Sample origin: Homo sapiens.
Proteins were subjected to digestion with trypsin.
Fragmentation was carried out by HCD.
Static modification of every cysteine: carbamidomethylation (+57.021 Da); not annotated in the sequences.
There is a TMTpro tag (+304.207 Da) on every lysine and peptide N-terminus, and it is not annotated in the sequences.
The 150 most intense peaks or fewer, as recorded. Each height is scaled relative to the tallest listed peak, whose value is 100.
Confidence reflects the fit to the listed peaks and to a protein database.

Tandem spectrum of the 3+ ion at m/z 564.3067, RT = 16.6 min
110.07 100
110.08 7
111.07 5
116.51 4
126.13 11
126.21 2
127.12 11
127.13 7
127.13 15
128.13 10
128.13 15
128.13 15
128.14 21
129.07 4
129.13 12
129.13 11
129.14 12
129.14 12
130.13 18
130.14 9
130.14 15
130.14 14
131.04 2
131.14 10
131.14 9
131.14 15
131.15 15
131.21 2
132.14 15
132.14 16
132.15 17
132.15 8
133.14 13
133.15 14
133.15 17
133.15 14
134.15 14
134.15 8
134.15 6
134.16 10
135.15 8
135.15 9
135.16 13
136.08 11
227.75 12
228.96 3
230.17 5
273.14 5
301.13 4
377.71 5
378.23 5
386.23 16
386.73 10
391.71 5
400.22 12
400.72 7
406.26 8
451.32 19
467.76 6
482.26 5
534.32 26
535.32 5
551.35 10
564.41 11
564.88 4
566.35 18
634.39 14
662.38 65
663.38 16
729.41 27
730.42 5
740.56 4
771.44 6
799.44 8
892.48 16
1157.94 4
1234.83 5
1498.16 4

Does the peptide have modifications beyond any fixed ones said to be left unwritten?
No, there is none to report.

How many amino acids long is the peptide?
Length: 8 residues.

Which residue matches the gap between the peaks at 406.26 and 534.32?
They sit 128.06 apart, and that matches glutamine (Q) (residue mass 128.06).

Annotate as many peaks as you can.
  451.32 y1 +K
  566.35 y2 +D
  729.41 y3 +Y
  892.48 y4 +Y
  406.26 b1 +T
  534.32 b2 +Q
  662.38 b3 +Q
  799.44 b4 +H
  400.22 b4^2
  391.71 b4-NH3^2
  634.39 a3
  771.44 a4
  273.14 internal HY-CO
  301.13 internal HY
  110.07 H immonium
  136.08 Y immonium
  126.13 reporter
  127.12 reporter
  127.13 reporter
  127.13 reporter
  128.13 reporter
  128.13 reporter
  128.13 reporter
  128.14 reporter
  129.13 reporter
  129.13 reporter
  129.14 reporter
  129.14 reporter
  130.13 reporter
  130.14 reporter
  130.14 reporter
  130.14 reporter
  131.14 reporter
  131.14 reporter
  131.14 reporter
  131.15 reporter
  132.14 reporter
  132.14 reporter
  132.15 reporter
  132.15 reporter
  133.14 reporter
  133.15 reporter
  133.15 reporter
  133.15 reporter
  134.15 reporter
  134.15 reporter
  134.15 reporter
  134.16 reporter
  135.15 reporter
  135.15 reporter
  135.16 reporter
  111.07 H immonium M+1
  400.72 b4^2 M+1
  535.32 b2 M+1
  663.38 b3 M+1
  730.42 y3 M+1

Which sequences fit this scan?
TQQHYYDK [0.99]

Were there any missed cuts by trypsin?
Missed sites: 0.